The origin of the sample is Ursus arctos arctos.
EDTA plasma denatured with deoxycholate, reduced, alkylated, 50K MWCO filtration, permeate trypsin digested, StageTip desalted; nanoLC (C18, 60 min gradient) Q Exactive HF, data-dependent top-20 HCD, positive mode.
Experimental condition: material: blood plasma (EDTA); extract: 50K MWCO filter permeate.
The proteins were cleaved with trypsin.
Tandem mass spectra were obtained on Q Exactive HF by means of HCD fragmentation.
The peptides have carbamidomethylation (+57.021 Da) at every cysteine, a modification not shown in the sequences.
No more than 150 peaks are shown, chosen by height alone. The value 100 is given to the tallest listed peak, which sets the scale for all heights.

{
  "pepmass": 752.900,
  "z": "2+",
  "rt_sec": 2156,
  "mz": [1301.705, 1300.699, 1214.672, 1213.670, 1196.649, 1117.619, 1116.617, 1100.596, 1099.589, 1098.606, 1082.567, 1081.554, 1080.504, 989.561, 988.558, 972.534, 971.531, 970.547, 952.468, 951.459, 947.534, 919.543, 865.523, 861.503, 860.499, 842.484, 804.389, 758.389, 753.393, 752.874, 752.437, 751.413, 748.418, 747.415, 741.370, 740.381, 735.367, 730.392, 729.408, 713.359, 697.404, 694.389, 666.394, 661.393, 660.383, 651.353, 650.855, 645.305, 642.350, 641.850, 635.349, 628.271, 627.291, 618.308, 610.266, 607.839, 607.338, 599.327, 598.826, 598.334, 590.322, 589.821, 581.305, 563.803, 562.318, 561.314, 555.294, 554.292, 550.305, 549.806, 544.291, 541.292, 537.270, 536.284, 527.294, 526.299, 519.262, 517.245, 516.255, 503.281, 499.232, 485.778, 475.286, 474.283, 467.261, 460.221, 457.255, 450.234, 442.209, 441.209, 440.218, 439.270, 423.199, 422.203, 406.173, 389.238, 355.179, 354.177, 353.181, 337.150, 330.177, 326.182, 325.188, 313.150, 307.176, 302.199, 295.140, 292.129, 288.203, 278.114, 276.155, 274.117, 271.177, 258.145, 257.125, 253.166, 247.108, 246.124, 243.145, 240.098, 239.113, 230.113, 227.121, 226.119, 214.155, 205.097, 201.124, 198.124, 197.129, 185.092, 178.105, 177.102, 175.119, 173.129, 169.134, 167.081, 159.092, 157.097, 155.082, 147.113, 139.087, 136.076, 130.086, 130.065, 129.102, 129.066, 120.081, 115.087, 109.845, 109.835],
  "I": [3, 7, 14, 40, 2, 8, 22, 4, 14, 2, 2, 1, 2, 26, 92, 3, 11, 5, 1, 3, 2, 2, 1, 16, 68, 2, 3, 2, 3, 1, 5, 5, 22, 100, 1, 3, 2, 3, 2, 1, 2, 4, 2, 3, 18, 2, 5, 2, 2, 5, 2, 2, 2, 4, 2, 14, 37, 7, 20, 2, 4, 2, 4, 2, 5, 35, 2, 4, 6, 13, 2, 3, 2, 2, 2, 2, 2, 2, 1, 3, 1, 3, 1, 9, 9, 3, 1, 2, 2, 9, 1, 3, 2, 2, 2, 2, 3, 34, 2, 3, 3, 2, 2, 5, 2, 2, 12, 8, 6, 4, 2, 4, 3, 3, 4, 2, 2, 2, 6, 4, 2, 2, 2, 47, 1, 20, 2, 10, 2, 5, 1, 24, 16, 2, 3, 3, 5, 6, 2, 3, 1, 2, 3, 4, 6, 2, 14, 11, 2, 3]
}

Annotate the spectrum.
y6 = 747.415; y8 = 988.558; y7 = 860.499; int. PQ = 226.119; y10 = 1213.670; y10²⁺ = 607.338; y4 = 561.314; int. PQQ = 354.177; y8 iso1 = 989.561; a2 = 177.102; y9 = 1116.617; y6 iso1 = 748.418; y10-NH3²⁺ = 598.826; b2 = 205.097; y5 = 660.383; y7 iso1 = 861.503; y1 = 175.119; immonium F = 120.081; y10 iso1 = 1214.672; y10²⁺ iso1 = 607.839; y9-NH3 = 1099.589; y9-H2O²⁺ = 549.806; int. SPQ-H2O = 295.140; y8-NH3 = 971.531; int. PQ-CO = 198.124; int. PQQI = 467.261; int. SPQQ = 441.209; y3 = 474.283; b3 = 292.129; y9 iso1 = 1117.619; y10-NH3²⁺ iso1 = 599.327; y11 = 1300.699; y2 = 288.203; y9-H2O²⁺ iso1 = 550.305; int. SP-CO = 157.097; int. SP = 185.092; y4 iso1 = 562.318; y11-H2O²⁺ = 641.850; y8-H2O = 970.547; y11²⁺ = 650.855; immonium W = 159.092; int. SPQ = 313.150; int. QQ = 257.125; int. PQQIS = 554.292; b3-H2O = 274.117; y9-NH3 iso1 = 1100.596; y2-NH3 = 271.177; int. SP-H2O = 167.081; y11 iso1 = 1301.705; int. PQQ iso1 = 355.179; y6-NH3 = 730.392; y8-NH3 iso1 = 972.534; y8-H2O²⁺ = 485.778; int. FSPQ = 460.221; int. IS = 201.124; y11-H2O²⁺ iso1 = 642.350; y6-H2O = 729.408; int. IS-CO = 173.129; int. SPQQ iso1 = 442.209; y11²⁺ iso1 = 651.353; b6-NH3 = 628.271; y10-H2O²⁺ = 598.334; y7-H2O = 842.484; int. PQQIS iso1 = 555.294; y4-NH3 = 544.291; b6 = 645.305; y9-H2O = 1098.606; y10-NH3 = 1196.649; b5 = 517.245; b6-H2O = 627.291; b7 = 758.389; int. PQ iso1 = 227.121; y3-NH3 = 457.255; b5-H2O = 499.232; y3 iso1 = 475.286; a2 iso1 = 178.105

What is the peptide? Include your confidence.
1. GFSPQQISVSWLR	0.99